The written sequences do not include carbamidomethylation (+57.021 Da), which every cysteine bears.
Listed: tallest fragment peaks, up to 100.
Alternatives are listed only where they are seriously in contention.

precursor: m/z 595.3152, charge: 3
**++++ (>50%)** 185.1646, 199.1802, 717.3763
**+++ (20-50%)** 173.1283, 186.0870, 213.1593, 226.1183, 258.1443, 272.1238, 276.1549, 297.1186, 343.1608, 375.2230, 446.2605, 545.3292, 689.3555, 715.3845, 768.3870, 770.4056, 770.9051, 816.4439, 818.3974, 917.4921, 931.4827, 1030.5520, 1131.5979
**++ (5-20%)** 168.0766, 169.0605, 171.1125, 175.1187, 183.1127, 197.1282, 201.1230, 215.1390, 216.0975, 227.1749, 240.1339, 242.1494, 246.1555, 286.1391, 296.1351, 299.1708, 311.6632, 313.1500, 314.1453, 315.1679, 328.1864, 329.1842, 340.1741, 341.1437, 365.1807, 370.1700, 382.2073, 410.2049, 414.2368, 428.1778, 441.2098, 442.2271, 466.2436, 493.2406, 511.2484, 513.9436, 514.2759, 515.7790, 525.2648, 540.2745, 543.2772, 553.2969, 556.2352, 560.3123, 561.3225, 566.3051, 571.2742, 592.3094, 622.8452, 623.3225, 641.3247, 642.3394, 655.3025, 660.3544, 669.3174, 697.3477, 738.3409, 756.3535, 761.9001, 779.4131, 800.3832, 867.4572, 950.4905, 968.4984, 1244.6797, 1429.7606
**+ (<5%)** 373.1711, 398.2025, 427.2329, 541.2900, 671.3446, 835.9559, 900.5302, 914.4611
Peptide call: LVDPQSGAVTVGDVAVEK (highly likely, 90%)
Monoisotopic mass: 1782.9363 Da; Mass error: -7.0 ppm; Intensity explained: 40%; Cleavages seen: 13 of 17; Protein match: Efflux ABC transporter, transmembrane ATP-binding protein (SPO3030, Q5LP22); Location: 430-447; Taxon: Ruegeria pomeroyi; Measured neutral mass: 1782.924 Da; Residues the ladder does not order: L1-V2, P4-Q5, S6-G7, E17-K18
Fragment matches: 717.38: y7; 185.16: a2; 768.39: b8; 917.49: y9; 816.44: y8; 343.16: internal-GDVA; 446.26: y4; 272.12: internal-VGD; 213.16: b2; 545.33: y5; 276.15: y2; 258.14: y2-H2O; 375.22: y3; 697.35: b7; 660.35: y6; 328.19: b3; 313.15: internal-PQS; 441.21: internal-PQSGA; 867.46: b9; 950.49: b10-H2O; 540.27: internal-PQSGAV; 341.14: internal-DPQ; 968.50: b10; 216.10: internal-SGA; 315.17: internal-SGAV; 286.14: internal-DVA; 642.34: y6-H2O; 428.18: internal-DPQS; 329.18: internal-GAVT; 370.17: internal-PQSG; 553.30: b5; 373.17: internal-TVGD
Probably mixed in: LLQGQLTVLEEQREK, 3+, precursor 595.34. Ions: 227.17: b2; 560.31: y4; 689.36: y5; 818.40: y6; 931.48: y7; 1030.55: y8; 1131.60: y9; 1244.68: y10; 1429.76: y12

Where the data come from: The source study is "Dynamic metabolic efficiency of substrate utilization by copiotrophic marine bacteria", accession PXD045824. The study's record names Alteromonas macleodii and Ruegeria pomeroyi DSS-3. The sample: strain: DSS-3; material: cells; medium: acetate. Digested with trypsin. Data were collected on Orbitrap Fusion.